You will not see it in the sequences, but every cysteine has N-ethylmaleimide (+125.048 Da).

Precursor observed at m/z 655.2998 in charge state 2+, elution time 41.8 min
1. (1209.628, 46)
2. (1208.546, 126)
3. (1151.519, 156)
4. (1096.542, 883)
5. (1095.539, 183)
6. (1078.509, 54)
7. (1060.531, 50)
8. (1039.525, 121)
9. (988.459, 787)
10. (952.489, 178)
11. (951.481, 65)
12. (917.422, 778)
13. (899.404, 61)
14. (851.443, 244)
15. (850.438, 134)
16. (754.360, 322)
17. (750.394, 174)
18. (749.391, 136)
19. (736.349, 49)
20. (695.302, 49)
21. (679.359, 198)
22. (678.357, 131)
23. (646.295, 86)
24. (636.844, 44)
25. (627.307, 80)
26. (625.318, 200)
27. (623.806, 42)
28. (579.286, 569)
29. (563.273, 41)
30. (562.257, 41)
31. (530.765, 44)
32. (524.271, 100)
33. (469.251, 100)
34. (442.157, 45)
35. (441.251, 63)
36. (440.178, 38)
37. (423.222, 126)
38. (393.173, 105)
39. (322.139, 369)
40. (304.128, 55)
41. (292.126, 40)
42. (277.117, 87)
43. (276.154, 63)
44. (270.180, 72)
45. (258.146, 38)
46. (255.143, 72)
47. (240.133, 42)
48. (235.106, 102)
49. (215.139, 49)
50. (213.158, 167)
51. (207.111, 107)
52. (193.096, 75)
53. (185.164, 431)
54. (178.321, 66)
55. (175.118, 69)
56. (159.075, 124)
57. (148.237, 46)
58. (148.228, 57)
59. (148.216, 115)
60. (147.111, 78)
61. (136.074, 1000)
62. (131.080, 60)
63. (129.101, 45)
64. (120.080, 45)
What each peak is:
- 147.111: y1 +K
- 276.154: y2 +E
- 423.222: y3 +F
- 524.271: y4 +T
- 625.318: y5 +T
- 754.360: y6 +E
- 917.422: y7 +Y
- 988.459: y8 +A
- 1151.519: y9 +Y
- 1208.546: y10 +G
- 159.075: b2 +TG
- 322.139: b3 +Y
- 393.173: b4 +A
- 129.101: y1-H2O
- 258.146: y2-H2O
- 736.349: y6-H2O
- 899.404: y7-H2O
- 304.128: b3-H2O
- 131.080: a2
- 646.295: precursor-H2O²⁺
- 207.111: YA-CO internal
- 235.106: YA internal
- 277.117: FE internal
- 292.126: GYA internal
- 120.080: immonium F
- 136.074: immonium Y
Candidates:
1. TGYAYETTFEK - very high, 99%
Calculated monoisotopic mass: 1308.5874 Da | Precursor mass error: -1.8 ppm | Intensity explained: 50% | Bonds covered: 10 of 10 | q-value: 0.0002 | Neutral mass: 1308.585 Da | Order not shown by the fragments: none

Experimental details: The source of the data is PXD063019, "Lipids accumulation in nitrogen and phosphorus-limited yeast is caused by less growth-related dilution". Species listed for the study: Yarrowia lipolytica and Rhodotorula toruloides. The sample: strain: IFO0880; material: cells; method: label-free data-dependent acquisition, Orbitrap Fusion Lumos. enzyme=trypsin. Fragmentation | HCD.